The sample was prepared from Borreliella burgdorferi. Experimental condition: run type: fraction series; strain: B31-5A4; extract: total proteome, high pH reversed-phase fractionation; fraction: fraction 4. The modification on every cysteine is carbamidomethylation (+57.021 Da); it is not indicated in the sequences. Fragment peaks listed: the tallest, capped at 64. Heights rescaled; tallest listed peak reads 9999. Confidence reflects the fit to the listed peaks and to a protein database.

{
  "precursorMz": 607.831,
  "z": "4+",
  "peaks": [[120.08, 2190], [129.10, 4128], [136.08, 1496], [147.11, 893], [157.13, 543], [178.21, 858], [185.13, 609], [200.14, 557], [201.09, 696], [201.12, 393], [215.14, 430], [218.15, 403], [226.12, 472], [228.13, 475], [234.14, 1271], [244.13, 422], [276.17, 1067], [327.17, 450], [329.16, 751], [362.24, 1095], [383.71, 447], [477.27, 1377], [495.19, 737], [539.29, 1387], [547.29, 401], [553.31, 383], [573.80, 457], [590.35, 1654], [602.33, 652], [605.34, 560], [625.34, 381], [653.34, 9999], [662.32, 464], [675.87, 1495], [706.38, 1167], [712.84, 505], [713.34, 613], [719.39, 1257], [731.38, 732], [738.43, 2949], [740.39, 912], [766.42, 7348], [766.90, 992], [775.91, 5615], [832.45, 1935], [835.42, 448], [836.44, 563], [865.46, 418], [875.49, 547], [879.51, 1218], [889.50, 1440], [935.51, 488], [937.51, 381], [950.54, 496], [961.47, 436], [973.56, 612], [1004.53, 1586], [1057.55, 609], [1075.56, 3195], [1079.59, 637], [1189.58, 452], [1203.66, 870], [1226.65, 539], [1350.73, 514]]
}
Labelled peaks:
120.08 immonium F
129.10 y1-18
147.11 y1
234.14 y2
362.24 y3
477.27 y4
590.35 y5
602.33 y11(2+)
675.87 y12(2+)
719.39 y6
731.38 y13-18(2+)
740.39 y13(2+)
766.90 y14-18(2+)
775.91 y14(2+)
889.50 y8
937.51 y17-17(2+)
1004.53 y9
1057.55 y10-18
1075.56 y10
1203.66 y11
1350.73 y12
Interpretation: [Acetyl]-ERPLNIIAEFKADGLEIDKSK
Reliability: 0.99
Lower-ranked matches: none close
Molecular formula: C108H178N28O35
Monoisotopic mass: 2427.3009 Da
Bond coverage: 13 of 20
Order not shown by the fragments: E1-I7, G14-L15